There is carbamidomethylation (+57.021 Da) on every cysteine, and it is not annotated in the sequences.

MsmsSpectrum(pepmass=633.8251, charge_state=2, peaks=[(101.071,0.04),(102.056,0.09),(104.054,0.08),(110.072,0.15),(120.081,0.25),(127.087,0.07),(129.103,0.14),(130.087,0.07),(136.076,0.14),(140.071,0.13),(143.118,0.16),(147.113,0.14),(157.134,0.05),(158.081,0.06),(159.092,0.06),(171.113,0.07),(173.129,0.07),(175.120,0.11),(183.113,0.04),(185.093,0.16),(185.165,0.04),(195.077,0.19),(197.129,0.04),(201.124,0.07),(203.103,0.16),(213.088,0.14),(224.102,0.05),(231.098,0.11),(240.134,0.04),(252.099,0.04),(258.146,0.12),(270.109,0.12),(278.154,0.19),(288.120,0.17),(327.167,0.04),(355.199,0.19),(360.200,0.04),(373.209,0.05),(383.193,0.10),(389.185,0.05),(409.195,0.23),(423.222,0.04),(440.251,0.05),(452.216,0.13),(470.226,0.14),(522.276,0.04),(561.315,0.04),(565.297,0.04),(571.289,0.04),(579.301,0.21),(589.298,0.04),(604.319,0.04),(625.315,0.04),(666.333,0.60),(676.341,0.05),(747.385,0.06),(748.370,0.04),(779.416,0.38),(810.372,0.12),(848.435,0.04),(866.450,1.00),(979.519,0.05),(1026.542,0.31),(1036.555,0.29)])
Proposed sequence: ETGLSLSGLMMK (99%)
PTMs: none
Theoretical neutral mass: 1265.6359 Da
Bond coverage: 10 of 11
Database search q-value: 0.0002
Observed mass: 1265.636 Da
Fragment matches:
| m/z | ion |
|---|---|
| 102.06 | a1+ |
| 104.05 | Imm-M |
| 129.10 | y1-H2O+ |
| 130.09 | y1-NH3+ |
| 143.12 | internal GL-CO |
| 147.11 | y1+ |
| 171.11 | internal GL |
| 173.13 | internal LS-CO |
| 183.11 | internal LS-H2O |
| 201.12 | internal LS |
| 203.10 | a2+ |
| 213.09 | b2-H2O+ |
| 231.10 | b2+ |
| 240.13 | internal GLS-H2O |
| 258.15 | internal GLS |
| 270.11 | b3-H2O+ |
| 278.15 | y2+ |
| 288.12 | b3+ |
| 383.19 | b4-H2O+ |
| 389.19 | internal SGLM |
| 409.20 | y3+ |
| 470.23 | b5-H2O+ |
| 522.28 | y4+ |
| 579.30 | y5+ |
| 625.32 | parent-NH3++ |
| 666.33 | y6+ |
| 779.42 | y7+ |
| 848.44 | y8-H2O+ |
| 866.45 | y8+ |
| 1036.56 | y10+ |

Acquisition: The sample originates from Enterobacter cloacae. Sample details: strain: ATCC 23355; material: cell lysate; extract: streptavidin enrichment of click-labelled proteins. The proteins had been digested by trypsin. Instrument = Q Exactive Plus. Multiply charged fragments may be listed at their singly charged m/z, since the data were charge-deconvoluted.